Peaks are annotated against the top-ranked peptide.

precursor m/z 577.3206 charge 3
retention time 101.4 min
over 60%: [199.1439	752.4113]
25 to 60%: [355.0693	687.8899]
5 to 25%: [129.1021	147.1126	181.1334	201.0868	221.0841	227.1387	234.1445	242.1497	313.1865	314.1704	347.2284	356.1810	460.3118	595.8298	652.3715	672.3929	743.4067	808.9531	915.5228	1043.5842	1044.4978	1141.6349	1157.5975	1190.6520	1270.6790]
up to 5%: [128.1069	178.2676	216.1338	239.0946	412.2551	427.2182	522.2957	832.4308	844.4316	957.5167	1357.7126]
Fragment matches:
y1: 147.1126
y2: 234.1445
y3: 347.2284
y4: 460.3118
y6: 672.3929
y8: 915.5228
y9: 1043.5842
y9^2: 522.2957
y10: 1190.6520
y10^2: 595.8298
y11^2: 652.3715
y12^2: 687.8899
y13^2: 752.4113
y14^2: 808.9531
b2: 227.1387
b3: 356.1810
b4: 427.2182
y1-18: 129.1021
y2-18: 216.1338
y13-18^2: 743.4067
a2: 199.1439
internal EA: 201.0868
internal IEA: 314.1704
Peptide matches:
  (ac)-AIEALFQSRPDILSK, probability 80%

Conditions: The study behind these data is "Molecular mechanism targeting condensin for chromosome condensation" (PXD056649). Organism: Saccharomyces cerevisiae. The sample: material: recombinant Sgo1 (350-590) with Ycg1 (6-932, delta 499-555)-Brn1 (384-529); treatment: BS3 crosslinking; extract: gel band, trypsin digest. Proteins were digested with trypsin. MS used: Orbitrap Fusion Lumos.